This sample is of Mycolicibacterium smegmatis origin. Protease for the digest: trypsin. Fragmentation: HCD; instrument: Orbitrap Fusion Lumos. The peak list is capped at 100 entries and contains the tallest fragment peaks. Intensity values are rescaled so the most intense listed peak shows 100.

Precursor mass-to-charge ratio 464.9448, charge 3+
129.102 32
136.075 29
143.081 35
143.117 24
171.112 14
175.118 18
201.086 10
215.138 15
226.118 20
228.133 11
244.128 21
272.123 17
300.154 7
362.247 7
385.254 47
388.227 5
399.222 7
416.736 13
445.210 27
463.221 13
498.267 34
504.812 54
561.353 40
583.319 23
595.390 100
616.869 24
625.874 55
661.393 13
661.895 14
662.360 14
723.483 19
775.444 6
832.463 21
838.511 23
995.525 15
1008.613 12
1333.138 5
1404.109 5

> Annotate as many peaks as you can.
595.390 (y5), 625.874 (y11^2), 504.812 (y9^2), 385.254 (y3), 561.353 (y10^2), 143.081 (b2), 143.117 (LG-CO internal), 616.869 (y11-H2O^2), 838.511 (y7), 244.128 (a3), 723.483 (y6), 175.118 (y1), 272.123 (b3), 661.895 (y12^2+i), 171.112 (LG internal), 661.393 (y12^2), 1008.613 (y9), 201.086 (AE internal), 300.154 (ELG internal), 362.247 (y6^2), 399.222 (LGLD internal)

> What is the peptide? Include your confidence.
AAELGLDKPIPLR (secure, 99%)

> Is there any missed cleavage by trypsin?
No.

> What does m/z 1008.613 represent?
mz=1008.613; ion=y9; description=the last 9 residues (GLDKPIPLR), charge 1+